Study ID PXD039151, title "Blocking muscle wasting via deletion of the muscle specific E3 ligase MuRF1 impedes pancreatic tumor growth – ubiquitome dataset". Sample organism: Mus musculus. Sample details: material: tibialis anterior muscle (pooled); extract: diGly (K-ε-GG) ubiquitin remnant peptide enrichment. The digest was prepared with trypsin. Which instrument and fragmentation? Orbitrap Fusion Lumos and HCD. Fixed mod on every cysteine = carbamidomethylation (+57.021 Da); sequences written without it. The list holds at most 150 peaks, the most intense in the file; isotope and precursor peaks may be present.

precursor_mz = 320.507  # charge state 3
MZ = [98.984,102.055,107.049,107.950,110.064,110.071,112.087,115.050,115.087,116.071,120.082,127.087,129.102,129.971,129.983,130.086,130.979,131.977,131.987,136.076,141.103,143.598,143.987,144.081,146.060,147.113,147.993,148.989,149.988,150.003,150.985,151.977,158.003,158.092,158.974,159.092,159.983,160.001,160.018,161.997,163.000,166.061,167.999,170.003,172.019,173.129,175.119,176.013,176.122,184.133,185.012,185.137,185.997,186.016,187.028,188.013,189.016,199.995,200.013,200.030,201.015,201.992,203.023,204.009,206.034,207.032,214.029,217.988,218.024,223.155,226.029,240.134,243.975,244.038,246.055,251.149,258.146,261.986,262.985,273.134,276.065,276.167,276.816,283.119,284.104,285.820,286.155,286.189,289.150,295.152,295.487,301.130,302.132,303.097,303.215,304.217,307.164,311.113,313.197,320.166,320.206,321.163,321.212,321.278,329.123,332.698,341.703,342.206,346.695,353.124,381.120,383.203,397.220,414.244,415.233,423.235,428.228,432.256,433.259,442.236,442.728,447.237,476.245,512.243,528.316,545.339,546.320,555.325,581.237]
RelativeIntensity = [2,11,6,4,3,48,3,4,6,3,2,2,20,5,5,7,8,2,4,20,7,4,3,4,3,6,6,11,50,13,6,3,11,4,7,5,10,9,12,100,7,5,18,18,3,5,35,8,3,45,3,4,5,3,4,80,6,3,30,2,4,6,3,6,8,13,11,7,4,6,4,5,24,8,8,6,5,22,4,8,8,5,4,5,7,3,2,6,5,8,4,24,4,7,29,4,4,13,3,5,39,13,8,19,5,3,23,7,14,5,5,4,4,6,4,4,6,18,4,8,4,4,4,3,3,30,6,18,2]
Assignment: NYHIEKR
Assignment confidence: secure
Competing matches: none in contention
Mods: none
Chemical formula: C42H66N14O12
Calculated monoisotopic mass: 958.4985 Da
Share of listed intensity explained: 20%
Protein match: Titin (Ttn, A2ASS6)
Species: Mus musculus
Observed mass: 958.499 Da
Order taken from the database: none
Peak identities: 110.07 [imm. H]; 175.12 [y1]; 545.34 [y4]; 303.22 [y2]; 341.70 [y5²⁺]; 136.08 [imm. Y]; 432.26 [y3]; 102.06 [imm. E]; 342.21 [y5²⁺ isotope]; 414.24 [y3-H2O]; 286.19 [y2-NH3]; 415.23 [y3-NH3]; 158.09 [y1-NH3]; 304.22 [y2 isotope]; 433.26 [y3 isotope]; 423.24 [y6²⁺]; 143.60 [y2-NH3²⁺]; 332.70 [y5-H2O²⁺]; 112.09 [imm. R-NH3]; 528.32 [y4-NH3]; 176.12 [y1 isotope]